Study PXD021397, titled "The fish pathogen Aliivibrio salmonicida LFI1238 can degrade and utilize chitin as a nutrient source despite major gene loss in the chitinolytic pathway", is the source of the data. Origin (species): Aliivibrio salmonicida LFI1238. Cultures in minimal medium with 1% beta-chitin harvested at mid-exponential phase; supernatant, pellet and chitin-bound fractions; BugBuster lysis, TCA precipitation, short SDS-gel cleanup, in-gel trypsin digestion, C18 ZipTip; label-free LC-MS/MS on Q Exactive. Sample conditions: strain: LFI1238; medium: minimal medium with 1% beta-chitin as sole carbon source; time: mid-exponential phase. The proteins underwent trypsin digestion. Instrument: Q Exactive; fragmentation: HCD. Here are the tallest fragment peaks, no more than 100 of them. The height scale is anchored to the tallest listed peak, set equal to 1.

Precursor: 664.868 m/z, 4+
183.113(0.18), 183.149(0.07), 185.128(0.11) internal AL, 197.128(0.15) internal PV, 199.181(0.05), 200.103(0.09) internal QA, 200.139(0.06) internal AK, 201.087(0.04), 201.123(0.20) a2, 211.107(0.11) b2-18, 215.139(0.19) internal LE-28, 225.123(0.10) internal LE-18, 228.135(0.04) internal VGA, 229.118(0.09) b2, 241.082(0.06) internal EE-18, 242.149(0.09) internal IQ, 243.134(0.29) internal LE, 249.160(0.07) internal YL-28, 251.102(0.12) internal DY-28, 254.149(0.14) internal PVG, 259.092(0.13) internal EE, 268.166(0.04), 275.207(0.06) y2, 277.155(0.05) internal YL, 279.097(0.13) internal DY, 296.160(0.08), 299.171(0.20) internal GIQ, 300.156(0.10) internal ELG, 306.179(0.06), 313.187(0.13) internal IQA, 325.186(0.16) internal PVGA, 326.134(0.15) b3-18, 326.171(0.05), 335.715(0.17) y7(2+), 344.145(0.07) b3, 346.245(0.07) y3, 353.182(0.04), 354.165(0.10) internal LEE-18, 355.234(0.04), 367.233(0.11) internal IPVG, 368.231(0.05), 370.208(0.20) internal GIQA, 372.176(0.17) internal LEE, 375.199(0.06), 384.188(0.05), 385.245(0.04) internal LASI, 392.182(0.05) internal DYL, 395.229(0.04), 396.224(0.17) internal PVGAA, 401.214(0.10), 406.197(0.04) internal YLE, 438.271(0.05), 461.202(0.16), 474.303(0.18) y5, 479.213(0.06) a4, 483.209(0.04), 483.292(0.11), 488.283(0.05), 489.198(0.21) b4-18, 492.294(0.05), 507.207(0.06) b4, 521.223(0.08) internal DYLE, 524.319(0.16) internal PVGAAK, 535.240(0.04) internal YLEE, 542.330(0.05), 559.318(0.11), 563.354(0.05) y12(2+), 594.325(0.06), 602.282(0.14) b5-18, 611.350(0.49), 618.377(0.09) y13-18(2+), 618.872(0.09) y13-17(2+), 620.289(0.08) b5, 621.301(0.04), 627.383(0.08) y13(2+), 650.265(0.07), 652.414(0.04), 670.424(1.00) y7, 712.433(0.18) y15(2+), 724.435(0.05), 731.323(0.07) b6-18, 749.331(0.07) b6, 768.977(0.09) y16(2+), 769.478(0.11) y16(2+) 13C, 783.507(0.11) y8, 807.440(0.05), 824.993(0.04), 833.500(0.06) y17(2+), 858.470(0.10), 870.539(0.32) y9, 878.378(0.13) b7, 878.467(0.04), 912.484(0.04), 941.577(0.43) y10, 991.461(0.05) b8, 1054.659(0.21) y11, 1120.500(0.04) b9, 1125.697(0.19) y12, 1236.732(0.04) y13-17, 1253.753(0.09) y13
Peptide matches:
  EVDYLEEIELGIQALASIPVGAAKK | confident
PTMs: none
Matched intensity: 77%
Backbone bonds with an ion: 19 of 24
Protein match: Regulator of ribonuclease activity A (rraA, B6EPM3)
Residues: 98-122
Order taken from the database: E1-V2, G11-I12, P19-V20, G21-A22